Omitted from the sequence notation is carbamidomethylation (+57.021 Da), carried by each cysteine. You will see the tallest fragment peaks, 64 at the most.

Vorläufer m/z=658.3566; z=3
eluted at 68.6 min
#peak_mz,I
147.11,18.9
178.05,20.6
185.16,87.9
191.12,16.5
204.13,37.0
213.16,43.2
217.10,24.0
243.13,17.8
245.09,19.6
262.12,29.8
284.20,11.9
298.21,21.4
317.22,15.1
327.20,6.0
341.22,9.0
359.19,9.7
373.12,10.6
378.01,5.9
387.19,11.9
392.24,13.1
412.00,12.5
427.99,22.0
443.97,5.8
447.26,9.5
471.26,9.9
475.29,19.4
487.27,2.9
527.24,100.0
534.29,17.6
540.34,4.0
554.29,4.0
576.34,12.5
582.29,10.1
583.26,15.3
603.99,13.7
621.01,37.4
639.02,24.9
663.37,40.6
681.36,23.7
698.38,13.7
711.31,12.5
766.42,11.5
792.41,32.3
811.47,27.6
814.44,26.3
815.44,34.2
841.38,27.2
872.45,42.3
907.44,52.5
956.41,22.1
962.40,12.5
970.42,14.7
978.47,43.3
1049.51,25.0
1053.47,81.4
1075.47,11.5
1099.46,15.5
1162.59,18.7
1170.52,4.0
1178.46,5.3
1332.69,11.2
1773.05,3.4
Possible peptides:
- IVQDGKGILAADESTGTIGK 99%
Mods: none; Calculated mass: 1972.0477 Da; Backbone bonds with an ion: 15 of 19; Organism: Caenorhabditis elegans; Observed mass: 1972.048 Da; Stretches of unproven order: I1-V2, D4-K6, G16-T17
Matched peaks:
ion	m/z
y1	147.11
a2	185.16
y2	204.13
b2	213.16
int(GIL)	284.20
int(ILA)	298.21
y3	317.22
b3	341.22
y5	475.29
y6	576.34
y7	663.37
b7-NH3	681.36
b7	698.38
y8	792.41
b8	811.47
y18-NH3++	872.45
y9	907.44
y10	978.47
y11	1049.51
y12	1162.59
y14	1332.69
Likely co-fragmented peptide: FNPDCFSSNVK/2 at m/z 657.79, with b2 262.12, y4 447.26, y5 534.29, y7 841.38, y8 956.41, y9 1053.47

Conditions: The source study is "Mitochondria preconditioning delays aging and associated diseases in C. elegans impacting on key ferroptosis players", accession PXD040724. organism=Caenorhabditis elegans. Proteolysis was carried out with trypsin. Spectra were acquired on Q Exactive.